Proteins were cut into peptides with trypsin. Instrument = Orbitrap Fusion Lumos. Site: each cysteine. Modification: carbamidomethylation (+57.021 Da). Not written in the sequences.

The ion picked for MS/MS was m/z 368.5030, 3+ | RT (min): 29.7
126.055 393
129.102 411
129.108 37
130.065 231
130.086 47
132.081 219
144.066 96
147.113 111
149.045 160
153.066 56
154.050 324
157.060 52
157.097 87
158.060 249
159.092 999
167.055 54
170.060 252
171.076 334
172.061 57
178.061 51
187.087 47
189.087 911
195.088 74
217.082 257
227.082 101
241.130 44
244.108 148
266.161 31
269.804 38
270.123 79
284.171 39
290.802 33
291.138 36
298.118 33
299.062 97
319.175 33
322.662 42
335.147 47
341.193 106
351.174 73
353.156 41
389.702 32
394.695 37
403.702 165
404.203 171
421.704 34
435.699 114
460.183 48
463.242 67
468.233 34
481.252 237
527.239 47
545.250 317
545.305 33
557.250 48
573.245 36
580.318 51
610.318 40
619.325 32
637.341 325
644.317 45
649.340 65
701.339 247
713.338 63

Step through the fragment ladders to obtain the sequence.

Taking the precursor at m/z 368.5030 with its charge of 3+, we get a neutral mass of 1102.487 Da.

Reading the y ions from the C-terminus, with water plus a proton (19.018) as the start:
y1 147.113: +128.095 = K
y2 284.171: +137.058 = H
y3 341.193: +57.022 = G
y5 545.250: +204.057 = a gap (could be G + M(+15.99), in either order)
y6 644.317: +99.067 = V
y7 701.339: +57.022 = G
MH+ - last y ion: 402.16 = a gap of unknown composition

b ions, from the N-terminus, starting at a proton (1.007):
b2 217.082: +216.075 = a gap (could be D + T, or E + S, in either order)
b4 460.183: +243.101 = a gap (could be D + Q, or E + N, or G + W, in either order)

Across the two ladders, b 217.082 to the complement of y 701.339: 186.08 = W

Partial sequence: [216.075 Da]WGV[204.057 Da]GHK.

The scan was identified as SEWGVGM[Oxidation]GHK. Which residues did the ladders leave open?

The gap of 216.075 is SE, calculated 216.075.
The gap of 204.057 is GM[Oxidation], calculated 204.057.
Peptide mass: 1102.487 Da (calculated).

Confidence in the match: almost certain
Ion assignments:
  129.102 y(1)-H2O
  130.086 y(1)-NH3
  147.113 y(1)
  159.092 immonium W
  189.087 a(2)
  217.082 b(2)
  266.161 y(2)-H2O
  284.171 y(2)
  319.175 y(7)-CH4SO(2+)
  322.662 y(6)(2+)
  341.193 y(3)
  351.174 y(7)(2+)
  435.699 y(8)-NH3(2+)
  460.183 b(4)
  481.252 y(5)-CH4SO
  545.250 y(5)
  580.318 y(6)-CH4SO
  637.341 y(7)-CH4SO
  644.317 y(6)
  701.339 y(7)